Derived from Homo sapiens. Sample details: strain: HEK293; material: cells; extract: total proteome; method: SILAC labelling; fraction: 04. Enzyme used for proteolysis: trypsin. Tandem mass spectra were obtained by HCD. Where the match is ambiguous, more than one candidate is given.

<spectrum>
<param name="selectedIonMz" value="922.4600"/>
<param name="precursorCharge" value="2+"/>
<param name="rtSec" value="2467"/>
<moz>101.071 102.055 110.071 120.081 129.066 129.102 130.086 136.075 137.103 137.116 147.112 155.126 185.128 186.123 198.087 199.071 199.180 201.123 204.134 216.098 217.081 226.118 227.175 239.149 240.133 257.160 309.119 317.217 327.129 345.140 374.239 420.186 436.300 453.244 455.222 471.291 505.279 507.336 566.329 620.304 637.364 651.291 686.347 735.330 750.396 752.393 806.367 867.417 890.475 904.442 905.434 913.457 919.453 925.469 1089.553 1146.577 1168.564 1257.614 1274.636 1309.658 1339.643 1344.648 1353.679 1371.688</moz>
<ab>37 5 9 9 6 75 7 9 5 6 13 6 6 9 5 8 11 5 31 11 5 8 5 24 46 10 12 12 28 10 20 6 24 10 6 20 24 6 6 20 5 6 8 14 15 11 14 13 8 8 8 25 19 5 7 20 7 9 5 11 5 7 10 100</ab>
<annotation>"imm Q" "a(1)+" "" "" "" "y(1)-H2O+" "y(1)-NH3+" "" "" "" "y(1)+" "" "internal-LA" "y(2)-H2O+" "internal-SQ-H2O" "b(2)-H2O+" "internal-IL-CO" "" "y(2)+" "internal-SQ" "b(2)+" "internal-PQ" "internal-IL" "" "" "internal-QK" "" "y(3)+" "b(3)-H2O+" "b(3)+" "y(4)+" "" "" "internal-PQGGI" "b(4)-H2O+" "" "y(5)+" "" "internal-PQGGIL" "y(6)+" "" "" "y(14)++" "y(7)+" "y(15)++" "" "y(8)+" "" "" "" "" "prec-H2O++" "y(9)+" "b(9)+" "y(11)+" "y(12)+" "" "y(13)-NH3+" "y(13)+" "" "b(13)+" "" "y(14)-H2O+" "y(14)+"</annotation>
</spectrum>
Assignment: ESQKPQGGILADDMGLGK (0.99)
Mods: none
Elemental formula: C77H130N22O28S
Mass error: -4.9 ppm
Intensity explained: 70%
Bonds covered: 15 of 17
Protein: Transcription termination factor 2 (TTF2, Q9UNY4)
Location: 585-602
Order not shown by the fragments: E1-S2, G8-I9